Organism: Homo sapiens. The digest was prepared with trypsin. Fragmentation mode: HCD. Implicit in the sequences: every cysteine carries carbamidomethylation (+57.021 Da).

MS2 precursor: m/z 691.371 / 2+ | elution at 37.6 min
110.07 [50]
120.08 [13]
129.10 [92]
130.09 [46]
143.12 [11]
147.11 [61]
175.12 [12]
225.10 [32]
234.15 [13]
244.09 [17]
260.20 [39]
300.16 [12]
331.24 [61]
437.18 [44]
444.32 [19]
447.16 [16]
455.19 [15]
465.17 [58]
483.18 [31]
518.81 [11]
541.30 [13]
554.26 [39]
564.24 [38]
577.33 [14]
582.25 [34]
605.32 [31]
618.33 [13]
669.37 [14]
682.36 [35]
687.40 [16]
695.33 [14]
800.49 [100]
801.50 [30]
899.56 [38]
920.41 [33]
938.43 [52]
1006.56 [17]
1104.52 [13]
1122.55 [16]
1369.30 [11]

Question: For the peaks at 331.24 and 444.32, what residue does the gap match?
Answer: Delta = 113.08; match: leucine or isoleucine (L/I) (residue mass 113.08).

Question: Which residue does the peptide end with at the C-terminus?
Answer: Lysine, written K.

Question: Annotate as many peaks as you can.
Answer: y1 = 147.11, y2 = 260.20, y3 = 331.24, y4 = 444.32, y6 = 687.40, y7 = 800.49, y8 = 899.56, y9^2+ = 518.81, b4 = 483.18, b5 = 582.25, b6 = 695.33, b8 = 938.43, b10 = 1122.55, y1-H2O = 129.10, y1-NH3 = 130.09, y11-NH3^2+ = 618.33, b4-H2O = 465.17, b5-H2O = 564.24, b8-H2O = 920.41, b10-H2O = 1104.52, a4 = 455.19, a5 = 554.26, parent-H2O^2+ = 682.36, int. SH = 225.10, int. QD = 244.09, int. DIA = 300.16, immonium H = 110.07

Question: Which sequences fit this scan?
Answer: [Acetyl]-SESHVIQDIALK - almost certain